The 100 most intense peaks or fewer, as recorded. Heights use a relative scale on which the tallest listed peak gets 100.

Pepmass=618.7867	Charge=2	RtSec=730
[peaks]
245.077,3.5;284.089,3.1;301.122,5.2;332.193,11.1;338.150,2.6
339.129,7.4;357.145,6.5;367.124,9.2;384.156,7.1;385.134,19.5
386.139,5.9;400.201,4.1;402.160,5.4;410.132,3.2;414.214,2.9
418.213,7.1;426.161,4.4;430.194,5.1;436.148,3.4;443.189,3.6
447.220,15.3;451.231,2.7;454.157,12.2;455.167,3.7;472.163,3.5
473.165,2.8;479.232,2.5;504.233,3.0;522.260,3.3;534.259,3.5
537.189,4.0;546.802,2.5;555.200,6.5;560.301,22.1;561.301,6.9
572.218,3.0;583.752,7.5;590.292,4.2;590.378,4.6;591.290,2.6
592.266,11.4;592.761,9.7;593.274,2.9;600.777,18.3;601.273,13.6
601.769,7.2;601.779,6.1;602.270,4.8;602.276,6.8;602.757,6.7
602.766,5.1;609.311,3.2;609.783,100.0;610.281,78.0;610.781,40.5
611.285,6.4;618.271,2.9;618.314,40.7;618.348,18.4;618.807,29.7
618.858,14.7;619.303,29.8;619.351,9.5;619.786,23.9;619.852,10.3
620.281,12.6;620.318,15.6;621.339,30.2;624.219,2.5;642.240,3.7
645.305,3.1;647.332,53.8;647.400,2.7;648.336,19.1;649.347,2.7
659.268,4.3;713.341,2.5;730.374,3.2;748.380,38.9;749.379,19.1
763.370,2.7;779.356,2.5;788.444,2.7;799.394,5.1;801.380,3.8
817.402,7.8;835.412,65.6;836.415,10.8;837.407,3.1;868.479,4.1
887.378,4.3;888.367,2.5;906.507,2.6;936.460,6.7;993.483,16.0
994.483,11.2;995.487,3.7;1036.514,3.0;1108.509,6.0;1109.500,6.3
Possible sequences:
1. QDGTSTSLDNAK	99%
Mass error: -3.3 ppm
Bonds covered: 9 of 11
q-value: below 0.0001
Precursor neutral mass: 1235.559 Da
Order taken from the database: N10-K12
Fragment assignments:
y3	332.193
y4	447.220
y5	560.301
y6	647.332
y7	748.380
y8	835.412
y8^2	418.213
y9	936.460
y10	993.483
y11	1108.509
b4	402.160
y4-NH3	430.194
y7-H2O	730.374
y8-H2O	817.402
b3-NH3	284.089
b4-NH3	385.134
b5-NH3	472.163
b9-H2O	887.378
precursor-H2O^2	609.783
b4-NH3+i	386.139
y5+i	561.301
precursor-H2O^2+i	610.281
precursor-H2O^2+2i	610.781
precursor-H2O^2+3i	611.285
y6+i	648.336
y7+i	749.379
y8+i	836.415
y10+i	994.483
y10+2i	995.487

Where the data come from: Organism: Flavobacterium sp. F52. The sample: material: whole cells; medium: minimal A medium with glucose. Protein digestion was performed with trypsin. Instrument | Orbitrap Fusion.